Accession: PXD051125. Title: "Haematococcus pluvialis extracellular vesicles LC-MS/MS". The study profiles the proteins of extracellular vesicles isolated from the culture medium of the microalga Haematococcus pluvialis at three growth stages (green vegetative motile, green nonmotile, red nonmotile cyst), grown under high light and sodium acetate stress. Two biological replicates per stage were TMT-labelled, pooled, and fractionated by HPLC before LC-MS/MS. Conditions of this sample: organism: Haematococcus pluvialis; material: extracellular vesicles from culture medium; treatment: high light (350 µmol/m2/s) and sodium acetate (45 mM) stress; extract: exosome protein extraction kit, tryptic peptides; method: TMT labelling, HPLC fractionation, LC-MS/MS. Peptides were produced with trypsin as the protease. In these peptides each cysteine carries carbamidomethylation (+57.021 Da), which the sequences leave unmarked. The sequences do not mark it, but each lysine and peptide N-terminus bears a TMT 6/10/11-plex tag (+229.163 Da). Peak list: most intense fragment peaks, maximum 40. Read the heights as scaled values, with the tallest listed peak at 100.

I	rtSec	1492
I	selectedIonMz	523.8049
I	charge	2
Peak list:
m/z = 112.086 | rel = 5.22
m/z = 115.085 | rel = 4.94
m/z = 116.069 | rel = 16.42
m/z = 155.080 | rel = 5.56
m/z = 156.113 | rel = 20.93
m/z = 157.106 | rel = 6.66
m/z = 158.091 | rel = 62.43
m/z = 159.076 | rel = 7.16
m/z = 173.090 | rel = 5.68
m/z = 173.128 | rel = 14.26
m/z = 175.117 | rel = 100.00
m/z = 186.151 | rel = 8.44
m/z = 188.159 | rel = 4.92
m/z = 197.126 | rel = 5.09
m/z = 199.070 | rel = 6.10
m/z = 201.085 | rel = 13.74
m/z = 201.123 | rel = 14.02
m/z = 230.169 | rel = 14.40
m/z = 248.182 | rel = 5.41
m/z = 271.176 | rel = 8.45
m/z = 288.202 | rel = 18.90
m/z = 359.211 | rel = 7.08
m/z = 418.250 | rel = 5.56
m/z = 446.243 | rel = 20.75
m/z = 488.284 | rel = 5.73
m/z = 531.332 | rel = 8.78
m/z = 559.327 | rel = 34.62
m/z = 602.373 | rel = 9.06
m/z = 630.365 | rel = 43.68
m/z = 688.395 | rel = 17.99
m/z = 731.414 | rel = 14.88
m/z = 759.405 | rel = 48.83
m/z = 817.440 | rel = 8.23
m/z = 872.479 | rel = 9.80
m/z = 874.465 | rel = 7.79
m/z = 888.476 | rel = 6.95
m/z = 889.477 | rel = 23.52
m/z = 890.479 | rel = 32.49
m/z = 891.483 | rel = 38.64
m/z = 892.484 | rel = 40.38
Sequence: ESLAELR - probable
Molecular formula: C42[13C]4H80N11[15N]O15
Theoretical neutral mass: 1045.5971 Da
Precursor error: -1.7 ppm
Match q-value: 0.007
Observed mass: 1045.595 Da
Order not shown by the fragments: none
Interpreted peaks:
175.117  y(1)
288.202  y(2)
488.284  y(4)
688.395  y(6)
359.211  b(1)
446.243  b(2)
559.327  b(3)
630.365  b(4)
759.405  b(5)
157.106  y(1)-H2O
158.091  y(1)-NH3
271.176  y(2)-NH3
418.250  a(2)
531.332  a(3)
602.373  a(4)
731.414  a(5)
173.090  internal AE-CO
173.128  internal SL-CO
201.085  internal AE
201.123  internal SL
112.086  immonium R-NH3
230.169  intact tag